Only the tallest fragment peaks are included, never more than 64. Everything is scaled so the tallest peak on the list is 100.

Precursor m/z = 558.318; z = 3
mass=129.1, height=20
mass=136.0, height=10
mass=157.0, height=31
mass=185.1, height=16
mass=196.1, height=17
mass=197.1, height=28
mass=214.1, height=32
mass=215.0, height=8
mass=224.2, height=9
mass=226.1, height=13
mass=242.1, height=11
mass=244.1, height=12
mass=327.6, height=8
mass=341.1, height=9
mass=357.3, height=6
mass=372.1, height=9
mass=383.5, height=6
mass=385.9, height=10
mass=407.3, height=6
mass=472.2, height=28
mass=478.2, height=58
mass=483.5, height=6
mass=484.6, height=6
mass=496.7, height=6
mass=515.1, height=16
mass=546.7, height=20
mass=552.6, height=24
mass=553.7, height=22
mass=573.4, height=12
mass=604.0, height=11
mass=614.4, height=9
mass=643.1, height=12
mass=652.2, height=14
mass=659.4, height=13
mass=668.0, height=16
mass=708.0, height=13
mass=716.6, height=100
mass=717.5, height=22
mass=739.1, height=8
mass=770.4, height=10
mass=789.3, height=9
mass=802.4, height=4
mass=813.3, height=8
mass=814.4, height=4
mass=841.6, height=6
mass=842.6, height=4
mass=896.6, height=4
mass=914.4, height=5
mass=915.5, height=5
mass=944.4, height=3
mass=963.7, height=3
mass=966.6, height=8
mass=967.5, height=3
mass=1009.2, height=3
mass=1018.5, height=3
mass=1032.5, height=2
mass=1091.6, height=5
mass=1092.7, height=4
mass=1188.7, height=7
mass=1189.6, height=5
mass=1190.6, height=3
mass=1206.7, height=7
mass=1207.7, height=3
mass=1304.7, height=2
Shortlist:
#1 QLPQDSYTVLRKPK: 99%
Molecular formula: C75H125N21O22
Bonds covered: 9 of 13
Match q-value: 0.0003
Taxon: Mus musculus
Residues the ladder does not order: Q1-L2, S6-Y7, T8-V9, P13-K14
Labelled peaks: 244.1 = y2 | 372.1 = y3 | 841.6 = y7 | 1091.6 = y9 | 546.7 = y9²⁺ | 1206.7 = y10 | 604.0 = y10²⁺ | 668.0 = y11²⁺ | 716.6 = y12²⁺ | 478.2 = y12³⁺ | 242.1 = b2 | 1032.5 = b9 | 573.4 = b10²⁺ | 129.1 = y1-H2O | 226.1 = y2-H2O | 1188.7 = y10-H2O | 224.2 = b2-H2O | 652.2 = b6-NH3 | 214.1 = a2 | 552.6 = prec-H2O³⁺ | 136.0 = imm Y | 842.6 = y7 13C | 1092.7 = y9 13C | 1189.6 = y10-H2O 13C | 1207.7 = y10 13C

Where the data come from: The sample was sourced from Mus musculus. The study seeks binding partners of the synaptic protein CTNND2 (delta-catenin) in developing synapses. Synaptic membrane fractions from postnatal day 15 mouse brains were immunoprecipitated with an anti-CTNND2 antibody or control rabbit IgG, and the bound proteins were identified by LC-MS/MS. Recorded for this sample: strain: Swiss; material: brain synaptic membrane fraction; time: postnatal day 15. The digestion used trypsin. The peptide ions were fragmented by HCD; the mass spectrometer was Orbitrap Fusion. Low-resolution MS/MS; allow 0.5 m/z on fragment masses.